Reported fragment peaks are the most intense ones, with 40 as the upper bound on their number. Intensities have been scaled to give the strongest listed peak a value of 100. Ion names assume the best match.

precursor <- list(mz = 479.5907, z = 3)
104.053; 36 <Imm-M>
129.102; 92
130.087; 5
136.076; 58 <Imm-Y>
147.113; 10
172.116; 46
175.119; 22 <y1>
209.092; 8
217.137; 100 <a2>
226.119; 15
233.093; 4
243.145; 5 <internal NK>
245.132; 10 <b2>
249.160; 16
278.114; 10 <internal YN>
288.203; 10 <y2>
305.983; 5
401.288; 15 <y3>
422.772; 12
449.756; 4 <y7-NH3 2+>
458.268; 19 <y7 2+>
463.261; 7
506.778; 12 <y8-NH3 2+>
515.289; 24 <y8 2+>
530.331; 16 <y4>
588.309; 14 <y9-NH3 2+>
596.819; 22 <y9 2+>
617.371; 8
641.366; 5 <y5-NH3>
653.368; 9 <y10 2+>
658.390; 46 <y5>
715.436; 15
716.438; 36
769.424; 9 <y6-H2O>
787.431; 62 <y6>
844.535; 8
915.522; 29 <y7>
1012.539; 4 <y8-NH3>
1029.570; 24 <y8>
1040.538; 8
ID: MLYNKEQELLR
Match confidence: very high, 99%
Lower-ranked matches: none
PTMs: none | Elemental formula: C63H105N17O19S | Calculated mass: 1435.7493 Da | Matched intensity: 66% | Cleavages seen: 10 of 10 | Protein: Acyl-CoA dehydrogenase, short-chain specific (acdB, Q188I5) | Residues: 1-11 | Precursor neutral mass: 1435.750 Da | Order not shown by the fragments: none

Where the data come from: In terms of species, the sample is from Clostridioides difficile 630. Recorded for this sample: strain: 630; material: spores; extract: total spore proteins, urea 8 M. The digest was prepared with trypsin. Instrument: Q Exactive HF (fragmentation by HCD).